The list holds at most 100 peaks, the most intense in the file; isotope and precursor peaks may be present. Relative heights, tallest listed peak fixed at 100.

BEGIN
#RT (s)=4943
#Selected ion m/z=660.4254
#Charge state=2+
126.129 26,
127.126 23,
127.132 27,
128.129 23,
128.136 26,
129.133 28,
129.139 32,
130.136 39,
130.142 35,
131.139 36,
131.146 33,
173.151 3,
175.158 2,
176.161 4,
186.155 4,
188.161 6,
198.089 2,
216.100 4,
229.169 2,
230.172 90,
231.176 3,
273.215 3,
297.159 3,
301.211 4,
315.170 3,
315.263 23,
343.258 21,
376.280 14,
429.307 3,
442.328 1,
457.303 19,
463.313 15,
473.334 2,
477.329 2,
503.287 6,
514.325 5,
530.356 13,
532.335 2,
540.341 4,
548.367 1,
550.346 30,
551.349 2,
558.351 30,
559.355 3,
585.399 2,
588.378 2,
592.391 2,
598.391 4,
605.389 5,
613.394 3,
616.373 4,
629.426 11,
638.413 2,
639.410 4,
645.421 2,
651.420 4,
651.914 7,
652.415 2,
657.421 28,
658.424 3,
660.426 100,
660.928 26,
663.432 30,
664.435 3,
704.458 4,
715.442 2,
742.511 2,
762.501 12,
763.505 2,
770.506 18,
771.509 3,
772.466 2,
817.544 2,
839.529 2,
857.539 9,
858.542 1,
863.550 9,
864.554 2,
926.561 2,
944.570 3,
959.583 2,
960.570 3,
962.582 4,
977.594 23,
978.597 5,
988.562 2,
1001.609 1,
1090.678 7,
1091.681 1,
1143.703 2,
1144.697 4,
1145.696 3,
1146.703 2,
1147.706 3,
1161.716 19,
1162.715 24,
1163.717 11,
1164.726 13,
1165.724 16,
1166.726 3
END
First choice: (tmt)-INTVLSSK(tmt) - 99%
Molecular formula: C53[13C]8H108N12[15N]2O17
Theoretical neutral mass: 1318.8226 Da
Share of listed intensity explained: 83%
From protein: Flagellar protein FliL (Dhaf_4144, B8FTR0)
Protein's organism: Desulfitobacterium hafniense
Assignments: prec++ = 660.43; tag ion = 230.17; tag reporter = 130.14; tag reporter = 131.14; tag reporter = 130.14; tag reporter = 131.15; tag reporter = 129.14; b3+ = 558.35; y4+ = 663.43; y3+ = 550.35; b4+ = 657.42; tag reporter = 129.13; tag reporter = 127.13; tag reporter = 126.13; prec++ M+1 = 660.93; tag reporter = 128.14; tag reporter = 128.13; tag reporter = 127.13; y7+ = 977.59; a1+ = 315.26; b1+ = 343.26; b2+ = 457.30; b5+ = 770.51; y2+ = 463.31; y1+ = 376.28; a3+ = 530.36; y5+ = 762.50; a4+ = 629.43; y6+ = 863.55; b6+ = 857.54; prec-NH3++ = 651.91; y7+ M+1 = 978.60; b3-H2O+ = 540.34; b4-H2O+ = 639.41; internal NT = 216.10; prec-H2O++ = 651.42; y4+ M+1 = 664.44; b4+ M+1 = 658.42; b5+ M+1 = 771.51; a2+ = 429.31; b7+ = 944.57; internal NTV = 315.17; y7-NH3+ = 960.57; internal NTV-H2O = 297.16; b3+ M+1 = 559.36; tag ion M+1 = 231.18; y3+ M+1 = 551.35; b7-H2O+ = 926.56; b6-H2O+ = 839.53; y4-H2O+ = 645.42; internal NT-H2O = 198.09; a5+ = 742.51; y7-H2O+ = 959.58; prec-NH3++ M+1 = 652.42; y3-H2O+ = 532.34; y5+ M+1 = 763.51; y6+ M+1 = 864.55; b6+ M+1 = 858.54

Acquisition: Taxon: Desulfitobacterium hafniense DCB-2. Experimental condition: strain: DCB-2; material: cells; extract: OFF-Gel peptide fraction; fraction: 12. The proteins underwent trypsin digestion. Mass spectrometer: Orbitrap Fusion Lumos. Fragmentation method: HCD.